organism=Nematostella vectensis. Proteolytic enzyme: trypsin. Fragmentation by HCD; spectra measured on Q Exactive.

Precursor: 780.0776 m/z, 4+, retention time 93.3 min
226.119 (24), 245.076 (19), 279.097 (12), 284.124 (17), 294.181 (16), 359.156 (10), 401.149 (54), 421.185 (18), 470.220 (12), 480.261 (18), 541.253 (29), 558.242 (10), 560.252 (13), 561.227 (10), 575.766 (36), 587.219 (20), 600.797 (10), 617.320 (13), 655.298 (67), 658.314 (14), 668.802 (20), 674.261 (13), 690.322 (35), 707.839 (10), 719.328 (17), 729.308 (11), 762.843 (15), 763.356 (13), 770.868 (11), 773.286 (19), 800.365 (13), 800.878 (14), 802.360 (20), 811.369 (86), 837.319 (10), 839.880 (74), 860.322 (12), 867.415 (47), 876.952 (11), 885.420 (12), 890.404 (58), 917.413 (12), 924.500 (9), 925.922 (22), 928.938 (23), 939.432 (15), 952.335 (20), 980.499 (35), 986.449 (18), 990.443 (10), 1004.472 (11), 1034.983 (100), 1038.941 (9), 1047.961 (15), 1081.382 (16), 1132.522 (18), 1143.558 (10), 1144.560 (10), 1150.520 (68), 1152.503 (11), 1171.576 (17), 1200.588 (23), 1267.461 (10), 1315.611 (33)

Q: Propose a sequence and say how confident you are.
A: ADPMGDWSYDEATGPSTWPNHFPHC(cam)GGK (confident)

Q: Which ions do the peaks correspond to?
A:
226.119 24 unassigned
245.076 19 internal-DE
279.097 12 internal-YD
284.124 17 b3
294.181 16 unassigned
359.156 10 internal-EATG
401.149 54 internal-DPMG
421.185 18 y4
470.220 12 y8²⁺
480.261 18 unassigned
541.253 29 y14³⁺
558.242 10 y5
560.252 13 y15³⁺
561.227 10 unassigned
575.766 36 y10²⁺
587.219 20 b6
600.797 10 unassigned
617.320 13 unassigned
655.298 67 y6
658.314 14 unassigned
668.802 20 y11²⁺
674.261 13 internal-PMGDWS
690.322 35 unassigned
707.839 10 unassigned
719.328 17 y12²⁺
729.308 11 unassigned
762.843 15 y13²⁺
763.356 13 unassigned
770.868 11 unassigned
773.286 19 b7
800.365 13 unassigned
800.878 14 unassigned
802.360 20 y7
811.369 86 y14²⁺
837.319 10 unassigned
839.880 74 y15²⁺
860.322 12 b8
867.415 47 unassigned
876.952 11 unassigned
885.420 12 unassigned
890.404 58 y16²⁺
917.413 12 y17-NH3²⁺
924.500 9 unassigned
925.922 22 y17²⁺
928.938 23 unassigned
939.432 15 y8
952.335 20 unassigned
980.499 35 unassigned
986.449 18 unassigned
990.443 10 y18²⁺
1004.472 11 unassigned
1034.983 100 unassigned
1038.941 9 y19-H2O²⁺
1047.961 15 y19²⁺
1081.382 16 unassigned
1132.522 18 unassigned
1143.558 10 unassigned
1144.560 10 unassigned
1150.520 68 y10
1152.503 11 unassigned
1171.576 17 unassigned
1200.588 23 unassigned
1267.461 10 b11
1315.611 33 unassigned

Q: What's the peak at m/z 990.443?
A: The peak at m/z 990.443 is y18²⁺: the last 18 residues (EATGPSTWPNHFPHCGGK), charge 2+.

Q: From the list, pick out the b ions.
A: b3, b6, b7, b8 and b11.

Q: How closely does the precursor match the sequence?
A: m/z (calc) = 780.0777; error = -0.1 ppm.